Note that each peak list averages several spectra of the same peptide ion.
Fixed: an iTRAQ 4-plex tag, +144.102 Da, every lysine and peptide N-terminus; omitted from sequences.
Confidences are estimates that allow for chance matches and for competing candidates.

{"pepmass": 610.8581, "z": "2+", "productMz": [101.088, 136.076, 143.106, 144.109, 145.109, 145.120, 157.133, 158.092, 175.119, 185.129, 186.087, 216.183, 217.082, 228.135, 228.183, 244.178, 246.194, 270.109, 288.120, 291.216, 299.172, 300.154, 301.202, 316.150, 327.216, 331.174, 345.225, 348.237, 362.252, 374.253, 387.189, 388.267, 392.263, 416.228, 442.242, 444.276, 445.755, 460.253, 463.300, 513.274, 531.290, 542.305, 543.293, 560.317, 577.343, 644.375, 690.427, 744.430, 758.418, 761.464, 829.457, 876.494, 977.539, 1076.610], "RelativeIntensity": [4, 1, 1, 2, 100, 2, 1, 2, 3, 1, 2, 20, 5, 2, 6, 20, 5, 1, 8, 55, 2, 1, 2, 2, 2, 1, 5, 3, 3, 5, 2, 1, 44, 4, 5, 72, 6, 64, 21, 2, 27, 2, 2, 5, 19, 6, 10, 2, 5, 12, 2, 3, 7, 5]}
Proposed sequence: VTDALNATK (0.99)
Chemical formula: C47[13C]6H93N13[15N]2O17 | Calculated mass: 1219.7016 Da | Backbone bonds with an ion: 8 of 8 | Residues whose order the peaks leave open: none
Fragment matches:
| m/z | ion |
|---|---|
| 291.216 | y1 |
| 392.263 | y2 |
| 463.300 | y3 |
| 577.343 | y4 |
| 690.427 | y5 |
| 761.464 | y6 |
| 876.494 | y7 |
| 977.539 | y8 |
| 244.178 | b1 |
| 345.225 | b2 |
| 460.253 | b3 |
| 531.290 | b4 |
| 644.375 | b5 |
| 758.418 | b6 |
| 829.457 | b7 |
| 374.253 | y2-18 |
| 560.317 | y4-17 |
| 327.216 | b2-18 |
| 442.242 | b3-18 |
| 216.183 | a1 |
| 157.133 | internal-AL-28 |
| 158.092 | internal-NA-28 |
| 185.129 | internal-AL |
| 186.087 | internal-NA |
| 217.082 | internal-TD |
| 228.135 | internal-LN |
| 270.109 | internal-TDA-18 |
| 288.120 | internal-TDA |
| 299.172 | internal-ALN |
| 300.154 | internal-DAL |
| 145.109 | whole tag |

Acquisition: The analysed material came from Arabidopsis thaliana. For these spectra the fragmentation method was HCD.